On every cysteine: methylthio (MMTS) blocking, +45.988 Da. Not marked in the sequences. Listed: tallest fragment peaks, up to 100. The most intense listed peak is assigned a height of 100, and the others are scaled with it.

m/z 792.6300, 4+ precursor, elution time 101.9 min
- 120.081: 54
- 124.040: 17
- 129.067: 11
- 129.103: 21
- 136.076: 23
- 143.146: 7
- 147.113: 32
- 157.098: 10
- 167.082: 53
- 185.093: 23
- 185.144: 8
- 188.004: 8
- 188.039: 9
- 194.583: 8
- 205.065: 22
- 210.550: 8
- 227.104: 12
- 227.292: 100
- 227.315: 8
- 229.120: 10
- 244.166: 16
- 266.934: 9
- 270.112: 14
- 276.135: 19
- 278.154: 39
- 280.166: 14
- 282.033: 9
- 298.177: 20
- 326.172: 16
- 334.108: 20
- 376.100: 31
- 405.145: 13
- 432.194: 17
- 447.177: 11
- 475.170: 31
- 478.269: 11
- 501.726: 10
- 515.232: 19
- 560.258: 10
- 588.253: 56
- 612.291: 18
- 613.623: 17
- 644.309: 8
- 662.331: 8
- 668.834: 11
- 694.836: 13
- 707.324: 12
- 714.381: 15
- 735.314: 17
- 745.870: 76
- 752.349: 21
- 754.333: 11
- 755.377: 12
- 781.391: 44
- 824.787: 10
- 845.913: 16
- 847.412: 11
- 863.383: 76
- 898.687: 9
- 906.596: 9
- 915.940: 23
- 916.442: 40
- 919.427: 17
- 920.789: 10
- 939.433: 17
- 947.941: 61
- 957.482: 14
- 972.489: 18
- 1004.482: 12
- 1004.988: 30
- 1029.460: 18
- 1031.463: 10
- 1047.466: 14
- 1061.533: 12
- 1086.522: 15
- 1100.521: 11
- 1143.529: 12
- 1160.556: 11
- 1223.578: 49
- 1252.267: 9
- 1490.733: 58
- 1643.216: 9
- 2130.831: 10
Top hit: CPEVLFQPSLIGM[+15.9949]EAPGIHETTYNSIMK, confident, 98%
Precursor error: +1.9 ppm
Bonds covered: 19 of 27
Protein: Actin-7 (ACT7, P53492)
Location: 259-286
Protein's organism: Arabidopsis thaliana
Stretches of unproven order: C1-E3, F6-Q7, P8-S9, P16-G17, Y23-N24, S25-I26
Assigned peaks:
- y13(2+), 745.87
- b7, 863.38
- y17(2+), 947.94
- y13, 1490.73
- b5, 588.25
- Imm-F, 120.08
- internal PS-H2O, 167.08
- y10, 1223.58
- y14(2+), 781.39
- y17-CH4SO(2+) iso1, 916.44
- y2, 278.15
- y1, 147.11
- b3, 376.10
- b4, 475.17
- y17-CH4SO(2+), 915.94
- internal PS, 185.09
- Imm-Y, 136.08
- internal GM[+15.9949], 205.07
- y1-H2O, 129.10
- internal GM[+15.9949]E, 334.11
- internal PSL, 298.18
- internal FQ, 276.14
- y18-CH4SO(2+), 972.49
- b9-H2O, 1029.46
- y10(2+), 612.29
- y16(2+), 919.43
- y17-NH3(2+), 939.43
- y15(2+), 845.91
- internal PEV, 326.17
- y9, 1086.52
- internal PEVLFQ, 714.38
- b9, 1047.47
- internal PSL-H2O, 280.17
- y8, 957.48
- internal GM[+15.9949]EA, 405.15
- internal PE, 227.10
- y6, 755.38
- y18(2+), 1004.48
- b10-NH3, 1143.53
- b10, 1160.56
- y4, 478.27
- y11(2+), 668.83
- a4, 447.18
- a5, 560.26
- internal PS-CO, 157.10
- internal EV, 229.12

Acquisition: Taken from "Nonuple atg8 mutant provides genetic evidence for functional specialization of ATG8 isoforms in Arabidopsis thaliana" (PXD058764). Sampled organism(s): Arabidopsis thaliana. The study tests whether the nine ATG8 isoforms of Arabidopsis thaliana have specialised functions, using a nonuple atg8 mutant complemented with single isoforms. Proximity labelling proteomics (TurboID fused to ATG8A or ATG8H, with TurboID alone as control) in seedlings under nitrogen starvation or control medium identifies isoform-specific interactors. Recorded for this sample: strain: Col-0; material: seedlings, 7-day-old; extract: streptavidin pull-down of biotinylated proteins, on-bead trypsin digest. Protease used: trypsin. Setup: Orbitrap Exploris 480, HCD.